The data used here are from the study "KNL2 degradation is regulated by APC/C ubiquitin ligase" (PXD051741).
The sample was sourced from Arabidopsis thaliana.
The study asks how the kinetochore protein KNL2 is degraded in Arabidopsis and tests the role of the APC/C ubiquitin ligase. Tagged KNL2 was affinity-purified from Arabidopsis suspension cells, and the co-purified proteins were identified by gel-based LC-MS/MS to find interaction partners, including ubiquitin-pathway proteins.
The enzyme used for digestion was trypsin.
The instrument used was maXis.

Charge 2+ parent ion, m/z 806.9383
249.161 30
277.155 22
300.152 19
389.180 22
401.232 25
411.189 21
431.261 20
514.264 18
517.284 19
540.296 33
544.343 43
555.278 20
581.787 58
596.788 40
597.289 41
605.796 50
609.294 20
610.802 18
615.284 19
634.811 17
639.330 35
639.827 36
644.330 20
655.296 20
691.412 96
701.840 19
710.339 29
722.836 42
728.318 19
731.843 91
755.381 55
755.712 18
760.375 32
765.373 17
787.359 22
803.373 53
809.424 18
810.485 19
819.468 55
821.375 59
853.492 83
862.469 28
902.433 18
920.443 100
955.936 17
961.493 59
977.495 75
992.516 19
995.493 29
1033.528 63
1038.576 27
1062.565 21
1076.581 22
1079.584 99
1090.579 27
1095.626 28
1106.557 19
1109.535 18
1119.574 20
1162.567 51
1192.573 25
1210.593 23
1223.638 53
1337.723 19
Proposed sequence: YIIGSPEPVQWPVK
ID confidence: 90%
Molecular formula: C78H117N17O20
Calculated mass: 1611.8661 Da
Error: -2.5 ppm
Bond coverage: 4 of 13
Order not fixed by the main ion series: Y1-I2, G4-S5, P6-E7, P8-K14
What each peak is:
* 249.16 = a2
* 277.16 = b2
* 540.30 = y9^2+
* 853.49 = y7
* 1062.57 = y9-NH3
* 1079.58 = y9
* 1223.64 = y11